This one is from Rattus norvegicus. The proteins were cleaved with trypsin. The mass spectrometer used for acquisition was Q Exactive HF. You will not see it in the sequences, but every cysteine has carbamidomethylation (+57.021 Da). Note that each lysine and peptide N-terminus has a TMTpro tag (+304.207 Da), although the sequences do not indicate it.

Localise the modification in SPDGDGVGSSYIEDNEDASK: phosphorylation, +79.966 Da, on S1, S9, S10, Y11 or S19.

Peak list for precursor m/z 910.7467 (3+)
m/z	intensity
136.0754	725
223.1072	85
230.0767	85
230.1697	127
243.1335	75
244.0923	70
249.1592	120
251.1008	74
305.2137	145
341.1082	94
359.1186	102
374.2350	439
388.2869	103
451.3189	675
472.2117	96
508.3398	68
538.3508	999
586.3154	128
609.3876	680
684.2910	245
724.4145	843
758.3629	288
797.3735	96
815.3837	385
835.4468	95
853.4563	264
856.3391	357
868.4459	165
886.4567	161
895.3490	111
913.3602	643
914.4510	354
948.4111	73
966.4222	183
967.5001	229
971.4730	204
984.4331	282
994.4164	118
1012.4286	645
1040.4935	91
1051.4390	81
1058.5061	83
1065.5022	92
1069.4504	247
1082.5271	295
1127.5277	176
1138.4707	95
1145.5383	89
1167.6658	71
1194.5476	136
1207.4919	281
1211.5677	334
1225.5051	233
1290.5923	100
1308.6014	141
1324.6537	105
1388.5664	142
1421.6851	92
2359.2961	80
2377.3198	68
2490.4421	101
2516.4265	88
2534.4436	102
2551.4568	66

Fits S1, not S9: b5 at 856.3391, b6 at 913.3602 and b7 at 1012.4286. The modification must be on S1, not on S10, to fit b5 at 856.3391, b6 at 913.3602 and b7 at 1012.4286. Compatible with b5 at 856.3391, b6 at 913.3602 and b7 at 1012.4286: S1. Not compatible: Y11. It is on S1, making the peptide S[Phospho]PDGDGVGSSYIEDNEDASK.

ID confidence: almost certain, 99%
Fragment ions: 451.32 y1, 538.35 y2, 609.39 y3, 724.41 y4, 853.46 y5, 967.50 y6, 1082.53 y7, 1211.57 y8, 1324.65 y9, 472.21 b1, 684.29 b3, 856.34 b5, 913.36 b6, 1012.43 b7, 1069.45 b8, 835.45 y5-H2O, 1065.50 y7-NH3, 1194.55 y8-NH3, 586.32 b3-H3PO4, 758.36 b5-H3PO4, 815.38 b6-H3PO4, 895.35 b6-H2O, 914.45 b7-H3PO4, 994.42 b7-H2O, 971.47 b8-H3PO4, 1051.44 b8-H2O, 1058.51 b9-H3PO4, 1138.47 b9-H2O, 1145.54 b10-H3PO4, 1225.51 b10-H2O, 1308.60 b11-H3PO4, 1388.57 b11-H2O, 1421.69 b12-H3PO4, 984.43 a7, 223.11 internal SY-CO, 230.08 internal DN, 243.13 internal IE, 244.09 internal NE, 251.10 internal SY, 341.11 internal EDN-H2O, 359.12 internal EDN, 136.08 imm(Y), 305.21 cleaved tag